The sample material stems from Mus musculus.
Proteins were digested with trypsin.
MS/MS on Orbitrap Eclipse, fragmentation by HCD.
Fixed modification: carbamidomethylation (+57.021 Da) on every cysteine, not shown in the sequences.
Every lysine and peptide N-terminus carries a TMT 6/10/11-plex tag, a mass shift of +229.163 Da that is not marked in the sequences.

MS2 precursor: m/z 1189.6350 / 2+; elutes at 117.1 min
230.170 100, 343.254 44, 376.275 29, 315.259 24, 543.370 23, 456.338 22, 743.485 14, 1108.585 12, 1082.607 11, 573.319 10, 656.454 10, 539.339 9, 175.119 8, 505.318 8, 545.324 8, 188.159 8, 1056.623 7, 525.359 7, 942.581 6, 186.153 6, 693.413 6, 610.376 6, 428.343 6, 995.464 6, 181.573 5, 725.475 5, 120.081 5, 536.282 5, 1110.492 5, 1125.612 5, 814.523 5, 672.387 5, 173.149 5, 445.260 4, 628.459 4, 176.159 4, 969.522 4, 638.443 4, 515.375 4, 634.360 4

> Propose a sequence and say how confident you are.
* LISLSAQNLVDCSNEEK 99%

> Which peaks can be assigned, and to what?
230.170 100 intact tag, 343.254 44 b1+, 376.275 29 y1+, 315.259 24 a1+, 543.370 23 b3+, 456.338 22 b2+, 743.485 14 b5+, 1108.585 12 ?, 1082.607 11 ?, 573.319 10 ?, 656.454 10 b4+, 539.339 9 ?, 175.119 8 ?, 505.318 8 y2+, 545.324 8 ?, 188.159 8 ?, 1056.623 7 b8+, 525.359 7 b3-H2O+, 942.581 6 b7+, 186.153 6 ?, 693.413 6 ?, 610.376 6 ?, 428.343 6 a2+, 995.464 6 y6+, 181.573 5 ?, 725.475 5 b5-H2O+, 120.081 5 ?, 536.282 5 ?, 1110.492 5 y7+, 1125.612 5 ?, 814.523 5 b6+, 672.387 5 ?, 173.149 5 ?, 445.260 4 ?, 628.459 4 a4+, 176.159 4 ?, 969.522 4 ?, 638.443 4 b4-H2O+, 515.375 4 a3+, 634.360 4 y3+

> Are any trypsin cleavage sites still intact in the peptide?
None present.

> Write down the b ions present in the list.
b1, b2, b3, b4, b5, b6, b7 and b8.

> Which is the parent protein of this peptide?
Cathepsin S (Ctss, O70370), residues 167 to 183.

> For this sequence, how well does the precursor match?
Calculated m/z: 1189.6355; error: -0.4 ppm.